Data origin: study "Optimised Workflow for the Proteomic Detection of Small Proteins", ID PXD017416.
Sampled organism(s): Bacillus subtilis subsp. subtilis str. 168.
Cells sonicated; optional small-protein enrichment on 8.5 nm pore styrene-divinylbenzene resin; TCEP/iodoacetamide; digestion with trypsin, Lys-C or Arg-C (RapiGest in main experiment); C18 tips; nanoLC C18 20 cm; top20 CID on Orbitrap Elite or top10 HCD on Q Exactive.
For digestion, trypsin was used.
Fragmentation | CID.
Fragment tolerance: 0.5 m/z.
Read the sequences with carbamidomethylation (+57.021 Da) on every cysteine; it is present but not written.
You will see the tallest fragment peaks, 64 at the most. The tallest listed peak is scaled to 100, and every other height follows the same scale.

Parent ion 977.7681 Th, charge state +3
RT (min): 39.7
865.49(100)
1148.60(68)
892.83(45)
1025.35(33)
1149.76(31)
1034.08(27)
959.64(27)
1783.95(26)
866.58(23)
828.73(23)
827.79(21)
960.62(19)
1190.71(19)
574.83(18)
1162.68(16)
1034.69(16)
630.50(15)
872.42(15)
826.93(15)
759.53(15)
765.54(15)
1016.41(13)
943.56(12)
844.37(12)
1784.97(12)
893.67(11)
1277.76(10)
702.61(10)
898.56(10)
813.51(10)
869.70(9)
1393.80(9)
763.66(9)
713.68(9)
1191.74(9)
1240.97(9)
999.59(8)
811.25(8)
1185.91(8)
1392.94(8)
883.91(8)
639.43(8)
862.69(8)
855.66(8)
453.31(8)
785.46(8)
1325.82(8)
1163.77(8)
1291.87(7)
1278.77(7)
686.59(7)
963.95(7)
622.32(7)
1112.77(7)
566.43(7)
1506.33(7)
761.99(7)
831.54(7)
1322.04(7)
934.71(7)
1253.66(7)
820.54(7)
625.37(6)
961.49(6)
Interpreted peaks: 453.31 y3 | 865.49 y7 | 1148.60 y10 | 574.83 y10(2+) | 1277.76 y11 | 639.43 y11(2+) | 1392.94 y12 | 999.59 b8 | 1162.68 b9 | 1325.82 b10 | 827.79 b13(2+) | 1783.95 b14 | 892.83 b14(2+) | 1034.08 b17(2+) | 1322.04 b22(2+) | 1025.35 b17-H2O(2+) | 866.58 y7+i | 1149.76 y10+i | 1163.77 b9+i | 1278.77 y11+i | 1784.97 b14+i
Sequence: TINKYSYEYYTLDEPSVPDAEYDR [secure]
Elemental formula: C132H187N29O47
Calculated mass: 2930.3134 Da
Mass error: -10.5 ppm
Intensity explained: 52%
Bond coverage: 9 of 23
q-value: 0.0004
Taxon: Bacillus subtilis
Measured neutral mass: 2930.282 Da
Order not shown by the fragments: T1-E8, T11-L12, P15-V17, P18-E21, D23-R24